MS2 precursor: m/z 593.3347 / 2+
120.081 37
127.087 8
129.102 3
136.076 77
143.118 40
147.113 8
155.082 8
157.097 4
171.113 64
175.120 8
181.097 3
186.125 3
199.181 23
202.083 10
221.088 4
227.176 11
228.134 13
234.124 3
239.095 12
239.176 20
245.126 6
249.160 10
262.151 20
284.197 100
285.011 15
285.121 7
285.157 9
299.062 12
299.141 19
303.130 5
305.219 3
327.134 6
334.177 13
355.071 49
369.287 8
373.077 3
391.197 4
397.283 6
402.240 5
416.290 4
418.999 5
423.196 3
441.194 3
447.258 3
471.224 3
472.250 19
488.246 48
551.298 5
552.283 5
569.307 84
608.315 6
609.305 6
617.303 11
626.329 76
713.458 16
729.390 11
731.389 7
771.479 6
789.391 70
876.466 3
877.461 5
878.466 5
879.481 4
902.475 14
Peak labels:
* 147.11 = y1 +K
* 472.25 = y5
* 569.31 = y6 +P
* 285.16 = y6²⁺
* 626.33 = y7 +G
* 789.39 = y8 +Y
* 902.48 = y9 +L
* 171.11 = b2 +GI
* 284.20 = b3 +L
* 397.28 = b4 +L
* 129.10 = y1-H2O
* 186.13 = y2-H2O
* 552.28 = y6-NH3
* 609.31 = y7-NH3
* 143.12 = a2
* 369.29 = a4
* 127.09 = GP-CO internal
* 155.08 = GP internal
* 199.18 = IL-CO internal
* 227.18 = IL internal
* 334.18 = LYG internal
* 447.26 = LLYG internal
* 136.08 = imm(Y)
ID: GILLYGPPGNGK (firm)
PTMs: none | Elemental formula: C55H88N14O15 | Share of listed intensity explained: 61% | Cleavages seen: 7 of 11 | Organism: Bacillus subtilis | Neutral mass: 1184.655 Da | Stretches of unproven order: G1-I2, P8-G11

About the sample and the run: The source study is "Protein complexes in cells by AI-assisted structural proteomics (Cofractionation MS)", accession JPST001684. Sample from Bacillus subtilis subsp. subtilis str. 168. Experimental condition: strain: 168. Peptides were generated by digestion with trypsin. Spectra were acquired on Q Exactive.